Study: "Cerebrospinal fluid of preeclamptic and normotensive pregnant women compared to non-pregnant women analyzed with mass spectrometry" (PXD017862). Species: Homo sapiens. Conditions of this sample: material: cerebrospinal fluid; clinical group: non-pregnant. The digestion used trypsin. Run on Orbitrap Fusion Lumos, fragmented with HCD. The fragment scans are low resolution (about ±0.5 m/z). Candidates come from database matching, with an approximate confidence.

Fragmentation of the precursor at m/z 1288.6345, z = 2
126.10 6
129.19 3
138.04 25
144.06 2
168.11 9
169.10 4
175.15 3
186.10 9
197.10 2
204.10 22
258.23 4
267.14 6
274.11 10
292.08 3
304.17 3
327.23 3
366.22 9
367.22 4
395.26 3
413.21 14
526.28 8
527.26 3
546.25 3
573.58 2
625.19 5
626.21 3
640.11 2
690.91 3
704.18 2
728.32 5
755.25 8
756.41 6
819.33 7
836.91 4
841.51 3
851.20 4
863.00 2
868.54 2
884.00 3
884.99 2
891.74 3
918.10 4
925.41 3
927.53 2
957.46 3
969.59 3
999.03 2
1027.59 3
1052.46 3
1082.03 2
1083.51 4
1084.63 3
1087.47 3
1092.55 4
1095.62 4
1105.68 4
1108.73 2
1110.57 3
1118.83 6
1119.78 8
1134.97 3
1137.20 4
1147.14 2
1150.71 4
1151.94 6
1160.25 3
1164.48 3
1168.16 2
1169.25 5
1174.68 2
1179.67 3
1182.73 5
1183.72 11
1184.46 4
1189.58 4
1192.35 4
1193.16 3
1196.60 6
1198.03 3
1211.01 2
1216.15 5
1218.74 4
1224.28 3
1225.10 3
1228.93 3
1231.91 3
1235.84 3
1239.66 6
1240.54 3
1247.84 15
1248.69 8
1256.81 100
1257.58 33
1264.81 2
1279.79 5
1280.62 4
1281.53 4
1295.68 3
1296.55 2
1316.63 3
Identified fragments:
413.21,y3
526.28,y4
819.33,b7
1196.60,y10
728.32,y6
1083.51,y9
1281.53,b11
969.59,y8
395.26,y3-H2O
841.51,y7
304.17,b2
527.26,y4 M+1
1084.63,y9 M+1
1164.48,b10-H2O
1295.68,y11
1296.55,y11 M+1
704.18,b6
Proposed sequence: RM[Oxidation]PCAEDYLSVVLNQLCVLHEK - good
Modified residues: oxidation on M2 | Formula: C111H182N30O34S3 | Theoretical neutral mass: 2575.2597 Da | Error: -2.0 ppm | Cleavages seen: 11 of 21 | Organism: Homo sapiens | Neutral mass: 2575.254 Da | Order not fixed by the main ion series: R1-M2, P3-E6, Y8-V11, C17-V18, H20-K22